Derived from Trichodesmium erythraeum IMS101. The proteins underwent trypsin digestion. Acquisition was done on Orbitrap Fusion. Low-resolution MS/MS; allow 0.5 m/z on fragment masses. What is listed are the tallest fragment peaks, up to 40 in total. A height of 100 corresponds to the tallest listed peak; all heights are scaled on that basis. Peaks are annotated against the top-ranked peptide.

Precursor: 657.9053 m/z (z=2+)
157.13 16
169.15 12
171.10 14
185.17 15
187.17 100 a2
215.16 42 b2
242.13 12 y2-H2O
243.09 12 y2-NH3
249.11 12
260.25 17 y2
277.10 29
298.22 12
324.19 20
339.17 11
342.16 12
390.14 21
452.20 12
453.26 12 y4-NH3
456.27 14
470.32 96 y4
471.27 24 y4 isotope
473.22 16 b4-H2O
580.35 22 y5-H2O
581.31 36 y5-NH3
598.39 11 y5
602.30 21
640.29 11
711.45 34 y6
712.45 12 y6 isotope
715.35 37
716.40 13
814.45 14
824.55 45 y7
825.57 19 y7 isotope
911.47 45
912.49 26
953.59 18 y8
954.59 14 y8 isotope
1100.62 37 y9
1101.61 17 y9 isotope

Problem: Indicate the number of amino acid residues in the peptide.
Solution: Its length is 11 residues.

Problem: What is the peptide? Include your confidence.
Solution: TLFELLQPILK
Assignment confidence: 99%

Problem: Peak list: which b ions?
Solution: b2.

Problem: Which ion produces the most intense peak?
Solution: The ion at m/z 187.17 is a2, corresponding to the first 2 residues (TL), charge 1+, minus CO.

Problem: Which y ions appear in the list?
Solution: y2, y4, y5, y6, y7, y8 and y9.

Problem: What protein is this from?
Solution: Glycoside hydrolase family 42 N-terminal domain-containing protein (Tery_4433, Q10WF4), residues 325 to 335.